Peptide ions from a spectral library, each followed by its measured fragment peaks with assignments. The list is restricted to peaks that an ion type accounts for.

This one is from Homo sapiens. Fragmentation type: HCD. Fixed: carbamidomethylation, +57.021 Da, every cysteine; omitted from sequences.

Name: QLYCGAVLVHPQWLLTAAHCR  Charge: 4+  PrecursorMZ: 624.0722
110.071 = 26% [immonium H]; 129.065 = 6% [int. GA]
133.043 = 22% [immonium C(cam)]; 136.075 = 100% [immonium Y]
159.091 = 14% [immonium W]; 175.119 = 6% [y1]
214.154 = 41% [a2]; 218.058 = 8% [int. CG]
224.138 = 10% [b2-H2O]; 225.122 = 6% [b2-NH3]
226.118 = 11% [int. PQ]; 228.133 = 8% [int. GAV]
235.118 = 5% [int. HP]; 236.607 = 10% [y3^2]
242.149 = 13% [b2]; 272.125 = 8% [y4^2]
289.095 = 16% [int. CGA]; 307.644 = 10% [y5^2]
324.100 = 9% [int. YC]; 335.148 = 8% [y2]
341.217 = 6% [int. GAVL]; 350.216 = 6% [int. LVH]
358.167 = 14% [y6^2]; 405.210 = 10% [b3]
414.712 = 6% [y7^2]; 472.206 = 19% [y3]
543.242 = 26% [y4]; 614.281 = 28% [y5]
619.815 = 10% [b11^2]; 643.676 = 7% [y17^3]
674.844 = 9% [b12-H2O^2]; 676.845 = 25% [y11^2]
715.327 = 44% [y6]; 736.369 = 12% [y12-H2O^2]
745.371 = 13% [y12^2]; 767.881 = 15% [b13-H2O^2]
774.358 = 5% [b7-H2O]; 794.908 = 7% [y13^2]
824.424 = 12% [b14-H2O^2]; 828.410 = 21% [y7]
851.447 = 11% [y14^2]; 900.983 = 8% [y15^2]
941.498 = 6% [y8]; 965.013 = 17% [y17^2]
1123.565 = 5% [b10-H2O]; 1127.583 = 6% [y9]
1352.684 = 17% [y11]
Reliability: near certain

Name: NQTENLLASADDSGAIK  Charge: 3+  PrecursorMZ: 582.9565
129.102 = 19% [y1-H2O]; 130.086 = 10% [y1-NH3]
147.113 = 17% [y1]; 226.082 = 12% [b2-NH3]
243.109 = 20% [b2]; 260.196 = 10% [y2]
345.139 = 13% [int. TEN]; 388.254 = 12% [y4]
458.225 = 8% [int. TENL]; 473.198 = 9% [b4]
475.287 = 34% [y5]; 569.234 = 8% [b5-H2O]
570.216 = 8% [b5-NH3]; 587.240 = 31% [b5]
590.315 = 23% [y6]; 682.317 = 15% [b6-H2O]
683.300 = 35% [b6-NH3]; 700.325 = 100% [b6]
705.340 = 67% [y7]; 776.375 = 42% [y8]
863.409 = 62% [y9]; 916.434 = 18% [y10-H2O]
934.445 = 72% [y10]
Reliability: near certain

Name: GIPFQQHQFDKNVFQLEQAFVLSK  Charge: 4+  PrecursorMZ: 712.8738
110.071 = 5% [immonium H]; 120.081 = 44% [immonium F]
129.102 = 16% [y1-H2O]; 130.086 = 5% [y1-NH3]
143.118 = 100% [a2]; 147.113 = 7% [y1]
171.112 = 17% [b2]; 216.134 = 3% [y2-H2O]
217.133 = 14% [int. PF-CO]; 234.144 = 23% [y2]
245.128 = 8% [int. PF]; 276.134 = 8% [int. FQ]
318.180 = 4% [int. AFV]; 347.228 = 18% [y3]
373.186 = 8% [int. PFQ]; 446.296 = 9% [y4]
593.368 = 10% [y5]; 638.303 = 8% [int. PFQQH]
664.403 = 14% [y6]; 775.436 = 7% [y7-NH3]
792.463 = 14% [y7]; 893.459 = 4% [y22^3]
921.502 = 19% [y8]; 1034.588 = 15% [y9]
1145.614 = 5% [y10-NH3]; 1162.652 = 6% [y10]
1309.722 = 5% [y11]
Reliability: near certain